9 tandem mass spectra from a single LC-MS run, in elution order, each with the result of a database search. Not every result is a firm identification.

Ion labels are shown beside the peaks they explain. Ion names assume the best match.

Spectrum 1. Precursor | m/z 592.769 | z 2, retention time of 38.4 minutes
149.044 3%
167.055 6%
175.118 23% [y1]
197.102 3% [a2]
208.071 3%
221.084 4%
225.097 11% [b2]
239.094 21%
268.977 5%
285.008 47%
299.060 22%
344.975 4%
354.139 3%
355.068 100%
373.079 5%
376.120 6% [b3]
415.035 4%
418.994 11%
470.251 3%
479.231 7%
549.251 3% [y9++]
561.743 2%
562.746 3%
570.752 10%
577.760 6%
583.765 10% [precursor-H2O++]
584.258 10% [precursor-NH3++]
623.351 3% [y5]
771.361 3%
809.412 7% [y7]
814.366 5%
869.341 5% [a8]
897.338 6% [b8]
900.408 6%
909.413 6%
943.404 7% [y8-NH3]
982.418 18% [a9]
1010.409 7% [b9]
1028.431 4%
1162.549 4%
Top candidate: SHEGETAYIR plus a sodium ion in place of a proton (+21.982 Da), site not determined
Reliability: probable
Neutral mass: 1183.523 Da

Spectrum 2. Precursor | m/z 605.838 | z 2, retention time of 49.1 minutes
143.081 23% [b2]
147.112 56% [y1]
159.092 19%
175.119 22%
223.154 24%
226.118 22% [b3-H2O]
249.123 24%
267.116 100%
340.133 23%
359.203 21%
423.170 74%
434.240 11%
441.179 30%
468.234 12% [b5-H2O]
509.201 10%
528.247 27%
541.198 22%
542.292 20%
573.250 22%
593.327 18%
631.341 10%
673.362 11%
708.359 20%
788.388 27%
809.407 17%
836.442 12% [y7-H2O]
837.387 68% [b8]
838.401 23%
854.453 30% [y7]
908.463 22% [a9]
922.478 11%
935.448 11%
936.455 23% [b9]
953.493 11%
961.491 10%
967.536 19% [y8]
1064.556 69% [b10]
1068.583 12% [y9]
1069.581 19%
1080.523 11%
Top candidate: AATLELSEVKK + a sodium ion in place of a proton (+21.982 Da) (site open)
Reliability: probable
Protein: Golgin A3 (Golga3, D3ZLD5) | Neutral mass: 1209.661 Da

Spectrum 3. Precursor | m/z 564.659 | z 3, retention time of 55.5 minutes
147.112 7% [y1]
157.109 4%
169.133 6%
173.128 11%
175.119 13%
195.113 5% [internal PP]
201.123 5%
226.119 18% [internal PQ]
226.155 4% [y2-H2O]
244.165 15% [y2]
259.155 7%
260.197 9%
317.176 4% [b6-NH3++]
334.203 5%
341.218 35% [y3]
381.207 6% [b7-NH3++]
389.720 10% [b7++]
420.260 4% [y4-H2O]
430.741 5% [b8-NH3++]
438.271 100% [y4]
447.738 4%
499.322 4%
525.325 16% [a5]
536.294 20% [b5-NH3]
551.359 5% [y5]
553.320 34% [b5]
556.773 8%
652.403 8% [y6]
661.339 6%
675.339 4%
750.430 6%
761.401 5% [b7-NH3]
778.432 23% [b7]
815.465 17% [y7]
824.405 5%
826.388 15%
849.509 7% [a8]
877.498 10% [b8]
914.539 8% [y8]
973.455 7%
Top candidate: (+43.01)-GRPKAPQVYTIPPPK
Reliability: possible
Other contenders: GRPK(+43.01)APQVYTIPPPK (unlikely)
Neutral mass: 1690.955 Da

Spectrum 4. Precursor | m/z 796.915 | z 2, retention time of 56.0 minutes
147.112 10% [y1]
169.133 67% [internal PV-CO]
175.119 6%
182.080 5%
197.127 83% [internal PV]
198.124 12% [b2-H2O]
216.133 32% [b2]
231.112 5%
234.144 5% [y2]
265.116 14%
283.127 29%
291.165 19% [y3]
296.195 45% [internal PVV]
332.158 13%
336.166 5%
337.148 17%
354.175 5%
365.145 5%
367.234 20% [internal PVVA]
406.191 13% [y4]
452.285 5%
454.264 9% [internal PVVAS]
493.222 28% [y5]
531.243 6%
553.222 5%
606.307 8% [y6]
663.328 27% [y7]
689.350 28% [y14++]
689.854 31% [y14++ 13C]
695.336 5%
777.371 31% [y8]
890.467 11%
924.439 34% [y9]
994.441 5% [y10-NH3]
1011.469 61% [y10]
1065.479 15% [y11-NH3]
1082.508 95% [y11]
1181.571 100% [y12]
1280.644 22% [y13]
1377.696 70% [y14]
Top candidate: SKPVVASFNGLSDGSK
Reliability: confident
Modified residues: none | Calculated monoisotopic mass: 1591.8206 Da | Protein: Microtubule-associated protein 1B (Map1b, P15205) | Neutral mass: 1591.815 Da

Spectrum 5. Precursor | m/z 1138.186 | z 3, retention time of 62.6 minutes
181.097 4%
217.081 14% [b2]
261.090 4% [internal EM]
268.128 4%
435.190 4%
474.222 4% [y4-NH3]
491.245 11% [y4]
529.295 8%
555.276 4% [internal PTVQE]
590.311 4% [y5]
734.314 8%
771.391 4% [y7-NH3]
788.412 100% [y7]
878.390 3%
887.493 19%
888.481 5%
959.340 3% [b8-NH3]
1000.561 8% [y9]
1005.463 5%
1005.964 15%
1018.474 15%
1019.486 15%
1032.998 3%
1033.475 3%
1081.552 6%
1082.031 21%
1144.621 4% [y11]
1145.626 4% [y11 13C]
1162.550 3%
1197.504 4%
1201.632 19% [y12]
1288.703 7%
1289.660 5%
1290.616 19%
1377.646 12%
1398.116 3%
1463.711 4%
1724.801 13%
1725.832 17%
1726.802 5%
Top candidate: SEMENQEQIEESKEQESSSGGSLVPTVQESK isolated at M+2
Reliability: likely
Other contenders: SEMENQEQIEESKEQ(+0.98)ESSSGGSLVPTVQESK isolated at M+1 (unlikely)
Protein: Protein disulfide-isomerase TMX3 (Tmx3, M0R402) | Neutral mass: 3411.536 Da (M+2 peak)

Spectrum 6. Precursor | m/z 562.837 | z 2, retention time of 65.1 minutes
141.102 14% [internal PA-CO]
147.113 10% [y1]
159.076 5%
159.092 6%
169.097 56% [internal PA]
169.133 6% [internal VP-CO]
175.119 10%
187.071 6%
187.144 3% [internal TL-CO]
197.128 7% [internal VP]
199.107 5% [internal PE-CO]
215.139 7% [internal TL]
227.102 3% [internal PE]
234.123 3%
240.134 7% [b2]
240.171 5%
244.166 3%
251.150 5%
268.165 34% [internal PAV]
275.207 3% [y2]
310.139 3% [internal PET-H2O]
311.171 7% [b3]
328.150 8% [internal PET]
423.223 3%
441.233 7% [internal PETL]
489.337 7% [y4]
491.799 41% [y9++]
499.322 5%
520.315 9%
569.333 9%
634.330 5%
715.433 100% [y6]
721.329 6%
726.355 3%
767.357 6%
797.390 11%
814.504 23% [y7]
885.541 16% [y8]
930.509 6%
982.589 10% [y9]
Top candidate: (+43.01)-VPAVPETLKK
Reliability: probable
Modified residues: carbamylation on the N-terminus | Calculated monoisotopic mass: 1123.6601 Da | Neutral mass: 1123.659 Da

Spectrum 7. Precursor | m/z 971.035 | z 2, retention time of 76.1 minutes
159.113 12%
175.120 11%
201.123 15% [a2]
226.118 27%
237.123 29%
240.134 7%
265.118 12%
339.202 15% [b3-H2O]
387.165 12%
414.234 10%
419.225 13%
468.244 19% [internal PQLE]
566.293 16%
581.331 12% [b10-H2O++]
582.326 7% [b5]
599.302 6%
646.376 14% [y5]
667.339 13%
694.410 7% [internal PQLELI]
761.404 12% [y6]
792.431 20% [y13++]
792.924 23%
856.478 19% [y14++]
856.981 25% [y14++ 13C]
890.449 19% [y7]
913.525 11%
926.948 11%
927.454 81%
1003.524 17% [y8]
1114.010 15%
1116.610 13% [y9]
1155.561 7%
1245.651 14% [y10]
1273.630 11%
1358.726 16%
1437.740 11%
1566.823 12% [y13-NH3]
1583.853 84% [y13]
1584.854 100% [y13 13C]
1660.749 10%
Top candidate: DIKPQLELIEDEEKLK isolated at M+1
Reliability: confident
Modified residues: none | Calculated monoisotopic mass: 1939.0514 Da | Protein: Microtubule-associated protein 1B (Map1b, P15205) | Neutral mass: 1940.055 Da (M+1 peak)

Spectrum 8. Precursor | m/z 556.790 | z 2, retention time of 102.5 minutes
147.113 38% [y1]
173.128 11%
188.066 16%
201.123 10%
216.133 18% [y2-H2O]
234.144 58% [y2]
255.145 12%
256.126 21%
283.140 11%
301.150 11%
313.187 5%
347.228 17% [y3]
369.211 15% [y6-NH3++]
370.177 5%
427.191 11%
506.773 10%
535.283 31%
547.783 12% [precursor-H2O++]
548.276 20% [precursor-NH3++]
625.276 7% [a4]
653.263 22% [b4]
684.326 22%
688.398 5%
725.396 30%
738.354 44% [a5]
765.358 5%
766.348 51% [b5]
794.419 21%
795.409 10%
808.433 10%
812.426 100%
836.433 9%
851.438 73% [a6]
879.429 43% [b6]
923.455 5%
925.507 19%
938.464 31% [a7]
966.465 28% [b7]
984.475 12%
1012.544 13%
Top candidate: (+43.01)-EWFFLISK
Reliability: unlikely
Other contenders: (+43.01)-EWFFLLSK (unlikely)
Neutral mass: 1111.565 Da

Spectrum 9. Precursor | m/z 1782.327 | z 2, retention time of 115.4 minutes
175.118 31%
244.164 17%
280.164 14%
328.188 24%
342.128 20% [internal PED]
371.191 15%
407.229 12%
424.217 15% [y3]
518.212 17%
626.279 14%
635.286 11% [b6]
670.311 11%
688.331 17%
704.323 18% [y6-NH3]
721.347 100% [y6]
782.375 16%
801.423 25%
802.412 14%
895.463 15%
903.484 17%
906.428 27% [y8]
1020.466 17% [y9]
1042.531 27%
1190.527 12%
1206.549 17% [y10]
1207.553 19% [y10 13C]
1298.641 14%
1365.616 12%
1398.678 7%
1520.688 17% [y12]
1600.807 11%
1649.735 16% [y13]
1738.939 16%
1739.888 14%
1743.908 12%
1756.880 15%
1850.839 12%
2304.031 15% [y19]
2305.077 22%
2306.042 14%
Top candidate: VSLTCMITDFFPEDITVEWQWNGQPAENYK isolated at M+2
Reliability: probable
Modified residues: none | Calculated monoisotopic mass: 3560.6268 Da | Neutral mass: 3562.639 Da (M+2 peak)

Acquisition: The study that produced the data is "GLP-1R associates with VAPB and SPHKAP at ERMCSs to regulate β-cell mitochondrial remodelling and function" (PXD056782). Species sampled: Rattus norvegicus. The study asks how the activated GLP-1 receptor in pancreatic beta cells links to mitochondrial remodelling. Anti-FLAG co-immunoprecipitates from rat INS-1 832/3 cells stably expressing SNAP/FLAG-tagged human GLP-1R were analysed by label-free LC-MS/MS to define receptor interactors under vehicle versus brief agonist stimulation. Recorded for this sample: material: beta cell line (insulinoma cells); extract: anti-FLAG co-immunoprecipitate, on-bead tryptic digest. The protease here was trypsin. Instrument: Q Exactive, HCD.